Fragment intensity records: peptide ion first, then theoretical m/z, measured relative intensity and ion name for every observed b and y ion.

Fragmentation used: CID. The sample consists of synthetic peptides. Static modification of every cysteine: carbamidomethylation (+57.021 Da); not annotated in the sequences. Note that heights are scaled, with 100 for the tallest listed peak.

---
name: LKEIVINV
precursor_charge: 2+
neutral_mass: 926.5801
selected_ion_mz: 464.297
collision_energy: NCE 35
masses: [232.13, 242.19, 345.21, 371.23, 405.76, 407.76, 444.28, 484.31, 557.37, 583.38, 686.41, 696.47, 810.51, 814.50]
heights: [64, 12, 52, 6, 31, 2, 50, 55, 3, 67, 16, 100, 30, 3]
ion: ["y2", "b2", "y3", "b3", "b7 2+", "y7 2+", "y4", "b4", "y5", "b5", "y6", "b6", "b7", "y7"]

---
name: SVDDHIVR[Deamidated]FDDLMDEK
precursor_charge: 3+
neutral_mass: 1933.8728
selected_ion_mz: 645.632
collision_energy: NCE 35
masses: [187.11, 261.62, 276.16, 277.61, 318.16, 334.16, 375.67, 383.69, 391.18, 417.16, 433.18, 462.23, 506.72, 522.22, 535.77, 554.22, 585.26, 593.28, 634.79, 635.31, 650.79, 667.30, 691.34, 707.34, 750.33, 759.87, 766.37, 772.86, 817.38, 830.37, 865.36, 874.89, 894.89, 923.46, 924.43, 1012.43, 1070.53, 1169.51, 1300.58]
heights: [4, 2, 10, 1, 3, 2, 2, 6, 30, 4, 3, 41, 14, 36, 12, 5, 43, 47, 43, 24, 1, 10, 3, 35, 39, 3, 30, 31, 19, 19, 49, 100, 14, 13, 7, 44, 2, 3, 2]
ion: ["b2", "y4 2+", "y2", "b5 2+", "y5 2+", "b6 2+", "y6 2+", "b7 2+", "y3", "b4", "y7 2+", "b8 2+", "y8 2+", "y4", "b9 2+", "b5", "y9 2+", "b10 2+", "y10 2+", "y5", "b11 2+", "b6", "y11 2+", "b12 2+", "y6", "y12 2+", "b7", "b13 2+", "y13 2+", "b14 2+", "y7", "y14 2+", "b15 2+", "b8", "y15 2+", "y8", "b9", "y9", "b11"]

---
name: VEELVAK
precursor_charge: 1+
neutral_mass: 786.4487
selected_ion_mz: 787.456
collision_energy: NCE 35
masses: [229.12, 317.22, 358.16, 430.30, 471.24, 559.34, 570.31, 641.35, 688.39]
heights: [11, 22, 45, 34, 100, 67, 45, 30, 5]
ion: ["b2", "y3", "b3", "y4", "b4", "y5", "b5", "b6", "y6"]

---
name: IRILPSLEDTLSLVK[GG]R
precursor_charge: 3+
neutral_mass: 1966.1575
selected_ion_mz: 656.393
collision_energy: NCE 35
masses: [270.19, 297.21, 315.21, 340.73, 358.72, 383.28, 397.27, 415.27, 417.26, 461.79, 465.79, 496.36, 516.33, 519.30, 523.30, 569.83, 587.82, 593.41, 626.37, 629.41, 644.37, 669.89, 680.45, 687.88, 716.44, 726.43, 736.41, 775.96, 793.53, 829.53, 849.49, 897.03, 922.57, 927.54, 930.57, 1037.60, 1045.60, 1138.65, 1251.73, 1338.76, 1451.85]
heights: [2, 1, 1, 2, 4, 5, 6, 4, 29, 6, 4, 23, 60, 6, 6, 44, 4, 6, 13, 38, 19, 17, 6, 1, 100, 8, 22, 11, 15, 19, 3, 19, 13, 3, 4, 7, 3, 10, 2, 1, 1]
ion: ["b2", "b5 2+", "y4 2+", "b6 2+", "y5 2+", "b3", "b7 2+", "y6 2+", "y2", "b8 2+", "y7 2+", "b4", "y3", "b9 2+", "y8 2+", "b10 2+", "y9 2+", "b5", "b11 2+", "y4", "y10 2+", "b12 2+", "b6", "y11 2+", "y5", "b13 2+", "y12 2+", "b14 2+", "b7", "y6", "y14 2+", "b15 2+", "b8", "y15 2+", "y7", "b9", "y8", "b10", "b11", "b12", "b13"]

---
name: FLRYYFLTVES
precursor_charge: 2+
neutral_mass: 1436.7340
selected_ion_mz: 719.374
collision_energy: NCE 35
masses: [235.09, 261.16, 334.16, 417.26, 435.21, 445.73, 502.27, 548.29, 552.80, 580.32, 589.30, 602.33, 645.84, 666.85, 695.36, 743.39, 858.42, 890.46, 1003.54, 1021.49, 1104.59, 1177.59, 1203.66, 1290.67]
heights: [11, 5, 9, 12, 11, 2, 3, 12, 15, 12, 7, 47, 60, 100, 20, 17, 2, 25, 57, 4, 43, 9, 79, 5]
ion: ["y2", "b2", "y3", "b3", "y4", "b6 2+", "b7 2+", "y5", "b8 2+", "b4", "y9 2+", "b9 2+", "y10 2+", "b10 2+", "y6", "b5", "y7", "b6", "b7", "y8", "b8", "y9", "b9", "y10"]

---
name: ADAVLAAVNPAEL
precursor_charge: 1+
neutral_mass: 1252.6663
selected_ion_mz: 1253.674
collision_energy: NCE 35
masses: [429.23, 470.26, 541.30, 543.28, 612.34, 642.35, 711.40, 713.38, 784.42, 825.45, 897.50, 922.50, 993.54, 996.57, 1067.61, 1122.58]
heights: [5, 3, 9, 12, 26, 3, 61, 10, 9, 65, 9, 5, 12, 2, 2, 100]
ion: ["y4", "b5", "b6", "y5", "b7", "y6", "b8", "y7", "y8", "b9", "y9", "b10", "b11", "y10", "y11", "b12"]

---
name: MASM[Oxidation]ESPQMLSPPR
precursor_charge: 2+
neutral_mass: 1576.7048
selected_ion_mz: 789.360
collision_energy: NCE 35
masses: [272.17, 290.12, 369.22, 414.72, 437.15, 456.26, 506.77, 566.19, 569.34, 571.29, 644.80, 653.23, 688.32, 700.38, 723.84, 750.28, 828.44, 878.34, 925.49, 1009.38, 1012.52, 1122.46, 1141.57, 1209.49, 1288.60, 1306.55, 1375.63, 1403.60]
heights: [3, 2, 97, 2, 3, 81, 3, 7, 24, 5, 9, 10, 26, 9, 5, 5, 2, 3, 36, 14, 24, 66, 7, 100, 3, 3, 3, 2]
ion: ["y2", "b3", "y3", "y7 2+", "b4", "y4", "y9 2+", "b5", "y5", "y10 2+", "y11 2+", "b6", "y12 2+", "y6", "y13 2+", "b7", "y7", "b8", "y8", "b9", "y9", "b10", "y10", "b11", "y11", "b12", "y12", "b13"]

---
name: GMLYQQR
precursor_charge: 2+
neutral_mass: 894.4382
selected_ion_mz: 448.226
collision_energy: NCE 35
masses: [175.12, 189.07, 302.15, 303.18, 354.20, 419.72, 431.24, 465.22, 593.28, 594.30, 707.38, 721.33]
heights: [6, 29, 32, 19, 100, 2, 41, 11, 11, 85, 69, 5]
ion: ["y1", "b2", "b3", "y2", "y5 2+", "y6 2+", "y3", "b4", "b5", "y4", "y5", "b6"]